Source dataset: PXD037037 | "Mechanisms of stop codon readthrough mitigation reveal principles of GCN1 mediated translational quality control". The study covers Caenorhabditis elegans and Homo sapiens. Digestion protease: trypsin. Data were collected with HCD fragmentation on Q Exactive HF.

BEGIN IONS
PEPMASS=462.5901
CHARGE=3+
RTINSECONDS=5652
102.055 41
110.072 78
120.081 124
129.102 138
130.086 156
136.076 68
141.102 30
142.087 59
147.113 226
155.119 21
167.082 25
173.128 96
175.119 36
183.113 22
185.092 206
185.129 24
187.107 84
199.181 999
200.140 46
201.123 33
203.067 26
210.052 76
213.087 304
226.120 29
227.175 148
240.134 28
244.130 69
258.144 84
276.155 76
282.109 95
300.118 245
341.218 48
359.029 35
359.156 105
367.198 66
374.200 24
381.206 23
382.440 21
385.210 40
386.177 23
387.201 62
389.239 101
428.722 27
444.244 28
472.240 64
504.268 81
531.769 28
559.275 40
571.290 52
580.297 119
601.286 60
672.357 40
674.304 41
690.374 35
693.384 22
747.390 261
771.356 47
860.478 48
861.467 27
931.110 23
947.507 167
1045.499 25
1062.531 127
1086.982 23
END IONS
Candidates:
* LIPDSIGK[+58.0055]DIEK, favoured
Measured neutral mass: 1384.748 Da
Labelled peaks: imm. E at 102.055, y1-H2O+ at 129.102, y1-NH3+ at 130.086, y1+ at 147.113, SI-CO internal at 173.128, SI-H2O internal at 183.113, PD-CO internal at 185.092, a2+ at 199.181, SI internal at 201.123, DS internal at 203.067, PD internal at 213.087, b2+ at 227.175, GK[+58.0055] internal at 244.130, y2-H2O+ at 258.144, y2+ at 276.155, PDS-H2O internal at 282.109, PDS internal at 300.118, GK[+58.0055]D internal at 359.156, y6++ at 374.200, y10+++ at 387.201, y3+ at 389.239, SIGK[+58.0055] internal at 444.244, IGK[+58.0055]D internal at 472.240, y4+ at 504.268, y9++ at 531.769, y10-H2O++ at 571.290, y10++ at 580.297, y5-H2O+ at 672.357, y5+ at 690.374, parent++ at 693.384, y6+ at 747.390, y7+ at 860.478, y8+ at 947.507, y9-NH3+ at 1045.499, y9+ at 1062.531